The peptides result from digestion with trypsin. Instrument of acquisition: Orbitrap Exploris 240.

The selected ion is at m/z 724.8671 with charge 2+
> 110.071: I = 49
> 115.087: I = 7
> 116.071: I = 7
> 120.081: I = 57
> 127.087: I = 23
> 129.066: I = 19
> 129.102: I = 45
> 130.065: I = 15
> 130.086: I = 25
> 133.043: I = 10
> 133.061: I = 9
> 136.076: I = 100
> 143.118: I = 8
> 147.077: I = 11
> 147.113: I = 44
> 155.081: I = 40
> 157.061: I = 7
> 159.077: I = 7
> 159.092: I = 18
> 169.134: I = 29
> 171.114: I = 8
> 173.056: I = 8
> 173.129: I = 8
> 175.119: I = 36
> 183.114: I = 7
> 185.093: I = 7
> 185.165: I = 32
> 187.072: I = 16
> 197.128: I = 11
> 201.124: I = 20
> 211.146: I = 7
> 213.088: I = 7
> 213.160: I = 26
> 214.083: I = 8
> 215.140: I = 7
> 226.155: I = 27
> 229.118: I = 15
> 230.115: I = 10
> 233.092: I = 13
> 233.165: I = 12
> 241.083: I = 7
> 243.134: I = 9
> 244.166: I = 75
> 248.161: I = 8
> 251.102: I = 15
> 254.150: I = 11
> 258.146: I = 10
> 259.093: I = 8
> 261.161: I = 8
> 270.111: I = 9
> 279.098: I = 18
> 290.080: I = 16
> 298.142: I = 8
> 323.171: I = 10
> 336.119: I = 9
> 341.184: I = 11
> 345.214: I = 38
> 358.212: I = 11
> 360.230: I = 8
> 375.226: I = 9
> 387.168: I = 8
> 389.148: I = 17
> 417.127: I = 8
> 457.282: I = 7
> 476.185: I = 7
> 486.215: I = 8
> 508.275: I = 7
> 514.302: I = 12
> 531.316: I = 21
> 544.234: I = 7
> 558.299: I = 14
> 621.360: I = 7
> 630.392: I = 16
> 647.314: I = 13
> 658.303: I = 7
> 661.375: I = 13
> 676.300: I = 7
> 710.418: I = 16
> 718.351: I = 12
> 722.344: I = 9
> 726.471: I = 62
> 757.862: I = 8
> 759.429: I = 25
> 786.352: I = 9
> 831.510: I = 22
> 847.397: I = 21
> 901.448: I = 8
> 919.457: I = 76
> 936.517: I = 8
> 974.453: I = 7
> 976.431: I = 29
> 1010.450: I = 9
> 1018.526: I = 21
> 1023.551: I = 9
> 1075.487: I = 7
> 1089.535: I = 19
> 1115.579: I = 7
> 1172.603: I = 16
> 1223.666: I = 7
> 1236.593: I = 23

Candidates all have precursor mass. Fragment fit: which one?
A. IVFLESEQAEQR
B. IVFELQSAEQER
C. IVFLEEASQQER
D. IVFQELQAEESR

Choice C (IVFLEEASQQER).

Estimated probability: 90%
Annotated peaks: F immonium = 120.08; y1 = 175.12; a2 = 185.17; y8 = 976.43; b2 = 213.16; y10 = 1236.59; y7 = 847.40; y9 = 1089.54; y5 = 647.31; y6 = 718.35; b3 = 360.23